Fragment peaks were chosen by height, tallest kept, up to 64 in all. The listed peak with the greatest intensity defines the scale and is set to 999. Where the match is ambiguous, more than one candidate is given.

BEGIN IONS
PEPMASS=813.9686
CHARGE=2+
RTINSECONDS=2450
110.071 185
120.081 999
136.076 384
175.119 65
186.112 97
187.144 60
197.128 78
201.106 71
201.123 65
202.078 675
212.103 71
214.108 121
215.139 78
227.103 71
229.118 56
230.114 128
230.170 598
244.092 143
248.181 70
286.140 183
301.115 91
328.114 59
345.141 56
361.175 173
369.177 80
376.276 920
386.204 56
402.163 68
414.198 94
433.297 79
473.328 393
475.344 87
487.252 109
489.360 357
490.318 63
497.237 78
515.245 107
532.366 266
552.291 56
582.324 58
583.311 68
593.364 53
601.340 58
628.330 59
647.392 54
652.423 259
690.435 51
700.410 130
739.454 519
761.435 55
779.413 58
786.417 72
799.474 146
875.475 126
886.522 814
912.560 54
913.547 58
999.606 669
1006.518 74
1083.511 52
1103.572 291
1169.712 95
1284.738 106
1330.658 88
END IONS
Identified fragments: 120.081: immonium F, 376.276: y1, 886.522: y5, 999.606: y6, 230.170: intact tag, 739.454: y4, 136.076: immonium Y, 489.360: y2, 652.423: y3, 286.140: DGI internal, 244.092: QD internal, 230.114: TQ internal, 487.252: a5, 515.245: b5, 1284.738: y9, 1169.712: y8, 414.198: QDGI internal, 301.115: QDG internal, 197.128: b2-H2O, 497.237: b5-H2O, 215.139: b2, 212.103: TQ-H2O internal, 402.163: TQDG internal, 187.144: a2, 628.330: b6, 345.141: TQD internal
Rank 1: ITQDGIIFSYLK(+229.16) [high]
Modified residues: a TMT 6/10/11-plex tag on K12
Theoretical neutral mass: 1625.9231 Da
Precursor mass error: -0.3 ppm
Cleavages seen: 10 of 11
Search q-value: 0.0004

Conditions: The sample was taken from Chryseobacterium sp. P567. Sample conditions: strain: WX1; material: cells; time: 24 h; medium: doxycycline degradation medium. The sample was digested using trypsin. MS instrument: Orbitrap Exploris 480 | fragmentation: HCD.